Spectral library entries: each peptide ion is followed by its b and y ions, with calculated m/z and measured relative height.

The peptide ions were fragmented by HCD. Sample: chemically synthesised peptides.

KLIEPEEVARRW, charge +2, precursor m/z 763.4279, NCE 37
ion 242.186: 18 b2+
ion 355.270: 23 b3+
ion 361.198: 12 y2+
ion 484.313: 21 b4+
ion 521.775: 100 y8++
ion 642.838: 29 y10++
ion 661.383: 20 b11++
ion 687.405: 14 y5+
ion 699.380: 34 y11++
ion 839.451: 24 b7+
ion 1042.543: 80 y8+
ion 1171.585: 19 y9+
ion 1284.670: 17 y10+

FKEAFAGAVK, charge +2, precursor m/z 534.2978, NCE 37
ion 147.113: 100 y1+
ion 246.181: 16 y2+
ion 276.171: 14 b2+
ion 317.218: 19 y3+
ion 374.240: 22 y4+
ion 405.213: 12 b3+
ion 445.277: 24 y5+
ion 460.764: 16 y9++
ion 592.345: 29 y6+
ion 663.382: 38 y7+
ion 751.377: 11 b7+
ion 792.425: 84 y8+

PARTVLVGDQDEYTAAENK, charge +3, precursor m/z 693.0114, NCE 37
ion 147.113: 17 y1+
ion 169.097: 4 b2+
ion 261.156: 45 y2+
ion 263.161: 7 b5++
ion 319.703: 14 b6++
ion 325.198: 10 b3+
ion 369.237: 3 b7++
ion 390.198: 14 y3+
ion 397.748: 3 b8++
ion 426.246: 6 b4+
ion 455.261: 10 b9++
ion 461.235: 27 y4+
ion 525.314: 39 b5+
ion 532.273: 29 y5+
ion 576.804: 4 b11++
ion 633.320: 32 y6+
ion 638.398: 100 b6+
ion 737.467: 42 b7+
ion 794.488: 18 b8+
ion 796.384: 20 y7+
ion 909.515: 46 b9+
ion 925.426: 8 y8+
ion 1037.574: 4 b10+
ion 1040.453: 10 y9+
ion 1152.601: 14 b11+
ion 1281.643: 4 b12+
ion 1340.560: 3 y12+

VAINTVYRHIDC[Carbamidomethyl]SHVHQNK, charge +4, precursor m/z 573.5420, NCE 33
ion 147.113: 100 y1+
ion 171.113: 32 b2+
ion 261.156: 8 y2+
ion 505.235: 14 y8++
ion 526.273: 26 y4+
ion 598.294: 14 y14+++
ion 631.976: 13 y15+++
ion 669.990: 59 y16+++
ion 707.685: 51 y17+++
ion 731.364: 40 y18+++
ion 765.871: 11 y12++
ion 847.402: 28 y13++
ion 896.937: 18 y14++
ion 947.460: 14 y15++
ion 1004.482: 33 y16++
ion 1009.463: 14 y8+

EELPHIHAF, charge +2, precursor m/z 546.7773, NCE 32
ion 166.086: 50 y1+
ion 237.123: 24 y2+
ion 259.092: 99 b2+
ion 312.666: 11 y5++
ion 361.193: 76 y6++
ion 374.182: 53 y3+
ion 417.735: 14 y7++
ion 464.238: 10 b8++
ion 487.266: 26 y4+
ion 624.325: 26 y5+
ion 719.372: 11 b6+
ion 721.378: 100 y6+
ion 834.462: 14 y7+